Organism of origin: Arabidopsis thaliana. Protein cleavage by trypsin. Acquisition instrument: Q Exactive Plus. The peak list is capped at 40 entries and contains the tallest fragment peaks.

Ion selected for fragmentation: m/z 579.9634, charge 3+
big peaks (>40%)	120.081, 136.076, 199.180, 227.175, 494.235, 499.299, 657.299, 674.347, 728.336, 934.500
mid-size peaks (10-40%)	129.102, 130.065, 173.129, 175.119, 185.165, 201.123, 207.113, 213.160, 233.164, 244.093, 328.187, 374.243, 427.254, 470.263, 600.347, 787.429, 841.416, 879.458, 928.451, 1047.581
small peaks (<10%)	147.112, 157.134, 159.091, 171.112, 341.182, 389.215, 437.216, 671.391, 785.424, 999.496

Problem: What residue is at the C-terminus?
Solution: Arginine (R)

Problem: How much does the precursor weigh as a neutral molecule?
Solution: Computed: 1736.868 Da. Method: (m/z − 1.00728) × 3.

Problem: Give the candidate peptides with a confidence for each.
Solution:
#1 IINEPTAASLAYGFDR 99%

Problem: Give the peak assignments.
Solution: 175.12 (y1), 437.22 (y3), 494.24 (y4), 657.30 (y5), 728.34 (y6), 841.42 (y7), 928.45 (y8), 999.50 (y9), 227.18 (b2), 470.26 (b4), 879.46 (b9-H2O), 199.18 (a2), 173.13 (internal-SL-CO), 201.12 (internal-SL), 244.09 (internal-NE), 341.18 (internal-PTAA), 120.08 (imm. F), 136.08 (imm. Y)
Probable co-eluting peptide: VLVDIVSASANATPGLGR (3+, m/z 580.66): 213.16 (b2), 427.25 (b4), 499.30 (y5), 600.35 (y6), 785.42 (y8)